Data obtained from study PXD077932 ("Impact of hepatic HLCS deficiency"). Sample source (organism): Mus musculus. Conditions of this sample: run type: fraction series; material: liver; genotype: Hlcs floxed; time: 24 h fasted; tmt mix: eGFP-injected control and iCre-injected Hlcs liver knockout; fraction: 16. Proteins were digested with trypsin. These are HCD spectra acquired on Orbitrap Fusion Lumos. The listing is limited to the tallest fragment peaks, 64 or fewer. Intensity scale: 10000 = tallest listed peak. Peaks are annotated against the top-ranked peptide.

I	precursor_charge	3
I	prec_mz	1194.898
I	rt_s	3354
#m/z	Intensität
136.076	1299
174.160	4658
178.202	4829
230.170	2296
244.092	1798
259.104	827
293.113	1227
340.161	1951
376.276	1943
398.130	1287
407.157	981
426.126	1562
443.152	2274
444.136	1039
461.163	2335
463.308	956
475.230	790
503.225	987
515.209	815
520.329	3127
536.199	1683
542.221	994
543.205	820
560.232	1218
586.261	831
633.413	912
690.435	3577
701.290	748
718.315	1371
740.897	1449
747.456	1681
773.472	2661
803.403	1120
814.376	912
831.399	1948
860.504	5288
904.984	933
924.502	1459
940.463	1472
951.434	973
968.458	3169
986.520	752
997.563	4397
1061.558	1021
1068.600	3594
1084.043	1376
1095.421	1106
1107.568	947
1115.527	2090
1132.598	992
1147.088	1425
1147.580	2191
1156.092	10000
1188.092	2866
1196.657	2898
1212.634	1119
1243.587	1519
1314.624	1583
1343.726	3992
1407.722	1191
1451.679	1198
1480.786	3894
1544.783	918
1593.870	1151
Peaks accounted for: y1 +K(tmt) 376.276; y2 +S 463.308; y3 +G 520.329; y4 +L 633.413; y5 +G 690.435; y7 +SM(ox) 924.502; y8 +H 1061.558; y9 +A 1132.598; y11 +FQ 1407.722; y12 +H 1544.783; y20²⁺ 1188.092; b3 +SGN 259.104; b5 +SD 461.163; b6 +V 560.232; b10 1095.421; y6-CH4SO 773.472; y7-CH4SO 860.504; y8-CH4SO 997.563; y9-CH4SO 1068.600; y10-CH4SO 1196.657; y11-CH4SO 1343.726; y12-CH4SO 1480.786; y13-CH4SO 1593.870; y20-CH4SO²⁺ 1156.092; b5-H2O 443.152; b5-NH3 444.136; b6-H2O 542.221; b6-NH3 543.205; int PGGQ 340.161; int YEN 407.157; int PGGQY 503.225; int YENE 536.199; imm(Y) 136.076; cleaved tag 230.170
Rank 1: SGNSDVYENEIPGGQYTNLHFQAHSM(ox)GLGSK(tmt), probability 99%
Chemical formula: C151[13C]4H233N42[15N]O53S
Calculated monoisotopic mass: 3581.6684 Da
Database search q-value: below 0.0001
Observed mass: 3581.672 Da
Residues the ladder does not order: S1-N3, S4-D5, Y7-E10, P12-L19, F21-Q22, S25-M26